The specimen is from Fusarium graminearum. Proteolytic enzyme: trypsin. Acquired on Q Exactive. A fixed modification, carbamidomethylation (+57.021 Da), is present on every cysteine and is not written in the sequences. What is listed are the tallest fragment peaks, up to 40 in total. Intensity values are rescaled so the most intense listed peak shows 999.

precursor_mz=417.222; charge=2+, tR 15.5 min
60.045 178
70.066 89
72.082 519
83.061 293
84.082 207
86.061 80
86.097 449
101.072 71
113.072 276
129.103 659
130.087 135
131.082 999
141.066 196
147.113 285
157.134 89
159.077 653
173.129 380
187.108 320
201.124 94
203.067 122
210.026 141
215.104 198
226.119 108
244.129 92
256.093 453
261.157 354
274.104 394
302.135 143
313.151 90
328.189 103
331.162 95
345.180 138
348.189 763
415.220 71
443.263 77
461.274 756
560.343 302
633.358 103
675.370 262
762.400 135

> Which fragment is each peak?
y1 147.113, y2 261.157, y3 348.189, y4 461.274, y5 560.343, y6 675.370, y7 762.400, b2 159.077, b3 274.104, y1-18 129.103, y1-17 130.087, y2-17 244.129, y3-17 331.162, y4-18 443.263, b2-18 141.066, b3-18 256.093, a2 131.082, internal LS-28 173.129, internal DV-28 187.108, internal LS 201.124, internal SD 203.067, internal DV 215.104, internal SDV 302.135, internal DVL 328.189, internal SDVL 415.220, imm. S 60.045, imm. V 72.082, imm. K-17 84.082, imm. L/I 86.097

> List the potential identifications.
ASDVLSNK
Assignment confidence: 0.99

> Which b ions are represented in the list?
b2 and b3.

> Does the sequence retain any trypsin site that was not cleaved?
No missed cleavages.